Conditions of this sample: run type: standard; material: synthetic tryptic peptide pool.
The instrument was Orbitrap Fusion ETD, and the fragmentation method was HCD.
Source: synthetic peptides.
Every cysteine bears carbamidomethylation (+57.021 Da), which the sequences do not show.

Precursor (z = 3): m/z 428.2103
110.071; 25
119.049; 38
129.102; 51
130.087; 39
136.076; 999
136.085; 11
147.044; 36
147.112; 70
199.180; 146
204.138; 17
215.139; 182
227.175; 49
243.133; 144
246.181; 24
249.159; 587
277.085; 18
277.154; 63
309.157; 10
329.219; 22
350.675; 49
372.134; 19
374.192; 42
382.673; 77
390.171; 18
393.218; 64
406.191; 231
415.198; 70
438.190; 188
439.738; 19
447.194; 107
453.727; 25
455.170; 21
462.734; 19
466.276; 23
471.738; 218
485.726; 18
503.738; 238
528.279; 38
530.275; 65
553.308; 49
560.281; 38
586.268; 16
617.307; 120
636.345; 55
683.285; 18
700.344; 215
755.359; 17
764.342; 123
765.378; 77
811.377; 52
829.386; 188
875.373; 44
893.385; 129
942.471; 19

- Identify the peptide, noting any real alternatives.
  YIIEM[+15.9949]SHM[+15.9949]VK (0.99)

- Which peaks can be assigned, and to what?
  imm Y 136.08, a2 249.16, y8(2+) 503.74, y8-64(2+) 471.74, y6-64 700.34, y7-18(2+) 438.19, y7-64 829.39, internal-IE-28 215.14, internal-II-28 199.18, internal-IE 243.13, y7 893.39, y6 764.34, y5 617.31, y7(2+) 447.19, y6(2+) 382.67, y7-64(2+) 415.20, y1 147.11, y4 530.28, y3 393.22, b2 277.15, y1-18 129.10, y5-64 553.31, y6-64(2+) 350.68, internal-II 227.18, y7-18 875.37, y1-17 130.09, y9-64(2+) 528.28, y9(2+) 560.28, imm H 110.07, y2 246.18, y4-64 466.28, y3-64 329.22, y8-64 942.47, internal-M[+15.9949]SH 372.13, internal-EM[+15.9949] 277.09, internal-IEM[+15.9949] 390.17, y5(2+) 309.16